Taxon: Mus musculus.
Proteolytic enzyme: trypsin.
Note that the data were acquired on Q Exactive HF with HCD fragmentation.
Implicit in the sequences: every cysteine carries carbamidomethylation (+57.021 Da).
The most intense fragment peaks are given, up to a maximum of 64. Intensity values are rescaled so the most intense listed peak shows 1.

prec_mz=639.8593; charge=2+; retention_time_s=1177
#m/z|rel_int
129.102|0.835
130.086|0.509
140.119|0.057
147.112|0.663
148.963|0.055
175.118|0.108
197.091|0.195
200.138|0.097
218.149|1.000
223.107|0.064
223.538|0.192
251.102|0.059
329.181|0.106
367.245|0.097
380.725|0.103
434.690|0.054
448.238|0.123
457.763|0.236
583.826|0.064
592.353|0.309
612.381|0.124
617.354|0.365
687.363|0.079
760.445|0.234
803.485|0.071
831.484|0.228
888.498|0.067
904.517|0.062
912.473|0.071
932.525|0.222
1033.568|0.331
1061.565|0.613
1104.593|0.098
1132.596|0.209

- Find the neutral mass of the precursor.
  1277.704 Da, where the mass equals 2 times (m/z − 1.00728).

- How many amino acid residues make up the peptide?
  Length: 12 residues.

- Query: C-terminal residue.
  K, lysine.

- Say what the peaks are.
  129.10	y1-H2O
130.09	y1-NH3
147.11	y1
200.14	y2-H2O
218.15	y2
329.18	y3-H2O
367.25	b3
380.73	b7^2
448.24	y4
457.76	b9-H2O^2
592.35	b5
687.36	y7
760.45	b7
803.49	a8
831.48	b8
912.47	y9
932.53	b9
1033.57	a10
1061.57	b10
1132.60	b11

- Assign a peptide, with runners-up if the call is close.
  IPRPQPAATEAK
Match probability: 0.99
Competing matches: none in contention

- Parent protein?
  La-related protein 4 (Larp4, Q8BWW4), residues 455 to 466.

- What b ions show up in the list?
  b3, b5, b7, b8, b9, b10 and b11.